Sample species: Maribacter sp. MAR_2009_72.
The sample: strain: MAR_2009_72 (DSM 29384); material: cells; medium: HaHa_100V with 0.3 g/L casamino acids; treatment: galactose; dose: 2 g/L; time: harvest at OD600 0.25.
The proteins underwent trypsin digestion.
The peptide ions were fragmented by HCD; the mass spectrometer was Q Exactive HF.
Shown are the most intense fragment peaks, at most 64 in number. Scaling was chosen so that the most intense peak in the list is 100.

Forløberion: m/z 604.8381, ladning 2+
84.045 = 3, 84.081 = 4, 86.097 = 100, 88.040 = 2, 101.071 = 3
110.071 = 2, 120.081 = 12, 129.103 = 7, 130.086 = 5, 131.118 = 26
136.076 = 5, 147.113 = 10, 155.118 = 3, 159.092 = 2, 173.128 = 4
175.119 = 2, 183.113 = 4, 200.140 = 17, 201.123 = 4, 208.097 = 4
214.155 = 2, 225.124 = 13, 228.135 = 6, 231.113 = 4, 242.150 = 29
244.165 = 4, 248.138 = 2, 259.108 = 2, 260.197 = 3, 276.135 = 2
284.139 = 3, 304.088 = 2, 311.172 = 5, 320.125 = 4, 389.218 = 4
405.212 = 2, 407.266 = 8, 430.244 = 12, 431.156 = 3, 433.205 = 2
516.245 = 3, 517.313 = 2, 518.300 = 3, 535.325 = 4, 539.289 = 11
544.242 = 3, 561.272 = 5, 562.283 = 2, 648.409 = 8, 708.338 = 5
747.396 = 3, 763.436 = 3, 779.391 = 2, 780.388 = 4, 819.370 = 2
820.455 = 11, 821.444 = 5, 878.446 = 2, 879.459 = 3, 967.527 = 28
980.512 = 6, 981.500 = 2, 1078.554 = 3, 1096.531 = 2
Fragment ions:
  84.05 Q-NH3 immonium
  84.08 K-NH3 immonium
  86.10 L/I immonium
  88.04 D immonium
  101.07 Q immonium
  120.08 F immonium
  129.10 y1-H2O
  130.09 y1-NH3
  147.11 y1
  214.16 a2
  225.12 b2-NH3
  242.15 b2
  248.14 internal QF-CO
  260.20 y2
  276.14 internal QF
  320.13 internal FGD
  389.22 b3
  407.27 y3
  433.21 internal FGDI
  517.31 y4-H2O
  518.30 y4-NH3
  535.33 y4
  539.29 y9-H2O²⁺
  544.24 b5-NH3
  561.27 b5
  648.41 y5
  763.44 y6
  820.46 y7
  967.53 y8
  1078.55 y9-NH3
Proposed sequence: IQFGDIQFIK
Confidence: 99%
Could also be: -
PTMs: none; Bond coverage: 8 of 9; Neutral mass: 1207.662 Da